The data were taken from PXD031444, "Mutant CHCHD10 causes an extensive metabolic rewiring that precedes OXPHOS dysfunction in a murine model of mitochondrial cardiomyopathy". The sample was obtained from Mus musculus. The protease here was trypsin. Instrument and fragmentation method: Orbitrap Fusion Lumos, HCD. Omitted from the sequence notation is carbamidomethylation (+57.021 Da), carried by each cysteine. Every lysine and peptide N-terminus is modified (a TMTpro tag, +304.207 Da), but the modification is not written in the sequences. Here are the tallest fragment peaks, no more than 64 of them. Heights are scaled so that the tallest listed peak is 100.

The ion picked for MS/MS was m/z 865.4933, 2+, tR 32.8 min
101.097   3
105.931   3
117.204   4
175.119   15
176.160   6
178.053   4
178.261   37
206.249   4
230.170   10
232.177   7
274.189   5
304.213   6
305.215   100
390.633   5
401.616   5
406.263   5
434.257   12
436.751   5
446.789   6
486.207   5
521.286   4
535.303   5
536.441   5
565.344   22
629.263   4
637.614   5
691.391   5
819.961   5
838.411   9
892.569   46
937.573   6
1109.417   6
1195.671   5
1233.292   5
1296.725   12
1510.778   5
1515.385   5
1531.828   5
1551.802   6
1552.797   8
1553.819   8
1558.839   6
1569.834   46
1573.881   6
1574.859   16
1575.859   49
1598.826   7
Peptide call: ETSTDKWVR
Posterior probability: 99%
Runners-up: n/a
Modified residues: only the fixed ones
Calculated mass: 1728.9656 Da
Precursor error: +3.7 ppm
Explained intensity: 40%
Cleavages seen: 5 of 8
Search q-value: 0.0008
Protein match: Titin (Ttn, A2ASS6)
Position in protein: 32159-32167
Order not fixed by the main ion series: S3-D5, K6-W7
Fragment ions:
ion	m/z
y1	175.119
y2	274.189
intact tag	305.215
a1	406.263
b1	434.257
y4²⁺	446.789
b2	535.303
b5	838.411
y4	892.569
y7	1195.671
y8	1296.725